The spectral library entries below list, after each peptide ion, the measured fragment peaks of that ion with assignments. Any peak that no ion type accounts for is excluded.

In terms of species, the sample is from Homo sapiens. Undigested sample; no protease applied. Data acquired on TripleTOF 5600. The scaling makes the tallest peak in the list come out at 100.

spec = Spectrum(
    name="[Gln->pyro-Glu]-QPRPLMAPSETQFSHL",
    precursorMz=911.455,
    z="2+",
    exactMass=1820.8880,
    peak_list=[(110.074, 31, "imm(H)"), (269.164, 36, "y2"), (348.163, 30, "b3-NH3"), (365.198, 42, "b3"), (558.313, 36, "b5-NH3"), (614.301, 18, "y5-NH3"), (678.368, 19, "a6"), (706.378, 28, "b6"), (749.409, 27, "a7"), (777.403, 29, "b7"), (836.892, 28, "b15-H2O²⁺"), (1045.484, 31, "y9"), (1062.535, 21, "a10"), (1090.524, 31, "b10"), (1173.570, 35, "b11-H2O"), (1191.588, 21, "b11"), (1319.634, 55, "b12"), (1438.702, 100, "a13"), (1466.697, 46, "b13")]
)
Estimated probability: 99%